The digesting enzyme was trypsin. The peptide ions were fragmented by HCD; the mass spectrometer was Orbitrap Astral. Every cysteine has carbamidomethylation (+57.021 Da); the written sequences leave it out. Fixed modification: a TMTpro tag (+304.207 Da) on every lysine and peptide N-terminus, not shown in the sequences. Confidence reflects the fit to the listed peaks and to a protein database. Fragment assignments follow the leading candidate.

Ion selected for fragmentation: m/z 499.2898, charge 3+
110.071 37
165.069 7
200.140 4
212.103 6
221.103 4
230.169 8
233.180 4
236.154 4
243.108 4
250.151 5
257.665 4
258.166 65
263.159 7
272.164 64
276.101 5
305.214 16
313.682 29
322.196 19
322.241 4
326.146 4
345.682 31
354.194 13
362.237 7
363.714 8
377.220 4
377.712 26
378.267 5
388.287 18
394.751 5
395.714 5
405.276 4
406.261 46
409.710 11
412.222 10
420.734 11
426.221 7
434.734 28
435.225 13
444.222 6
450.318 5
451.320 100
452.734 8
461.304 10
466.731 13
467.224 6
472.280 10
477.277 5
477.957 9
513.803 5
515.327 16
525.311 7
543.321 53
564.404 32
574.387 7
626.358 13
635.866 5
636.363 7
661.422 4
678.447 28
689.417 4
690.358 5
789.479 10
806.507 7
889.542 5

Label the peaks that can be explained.
y1 = 451.320; y2 = 564.404; y3 = 678.447; y4 = 806.507; y5^2 = 477.277; b1 = 406.261; b2 = 543.321; b2^2 = 272.164; b3 = 690.358; b3^2 = 345.682; b4^2 = 409.710; b5^2 = 466.731; y3-17 = 661.422; y4-17 = 789.479; y5-64 = 889.542; b2-18 = 525.311; b2-18^2 = 263.159; b3-64 = 626.358; a1 = 378.267; a2 = 515.327; parent-64^3 = 477.957; int(QN) = 243.108; int(M[Oxidation]Q) = 276.101; imm H = 110.071; tag ion = 305.214

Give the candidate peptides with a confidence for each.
{"THM[Oxidation]QNIK": "99%"}

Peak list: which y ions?
y1, y2, y3, y4 and y5.

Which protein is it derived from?
Septin-9 (SEPTIN9, Q9UHD8), residues 543 to 549.

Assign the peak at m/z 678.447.
m/z 678.447 = y3; the last 3 residues (NIK), charge 1+.